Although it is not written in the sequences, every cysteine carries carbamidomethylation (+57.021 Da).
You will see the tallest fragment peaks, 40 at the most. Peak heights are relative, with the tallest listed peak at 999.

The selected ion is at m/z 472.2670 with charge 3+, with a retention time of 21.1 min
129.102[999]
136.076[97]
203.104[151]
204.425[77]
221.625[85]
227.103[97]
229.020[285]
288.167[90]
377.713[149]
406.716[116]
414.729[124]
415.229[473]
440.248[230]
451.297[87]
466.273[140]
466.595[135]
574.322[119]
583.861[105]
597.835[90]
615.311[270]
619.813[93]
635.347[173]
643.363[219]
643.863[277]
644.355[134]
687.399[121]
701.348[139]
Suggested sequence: KKTTDLIKEHTT
Reliability: 0.99
Runners-up: none found
Mods: none; Error: -2.5 ppm; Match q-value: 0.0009; Organism: Homo sapiens; Residues whose order the peaks leave open: T3-D5, K8-H10
Ions assigned: 129.102 -> b2 2+, 203.104 -> y2-H2O, 466.273 -> precursor-H2O 3+, 466.595 -> precursor-NH3 3+, 574.322 -> b5, 597.835 -> b10 2+, 615.311 -> y5, 635.347 -> y11-NH3 2+, 643.863 -> y11 2+, 687.399 -> b6

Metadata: Sample origin: Homo sapiens. Recorded for this sample: material: frontal cortex; clinical group: Alzheimer's disease. Protease for the digest: Lys-N. Instrument used: Orbitrap Eclipse. Fragmentation used: HCD.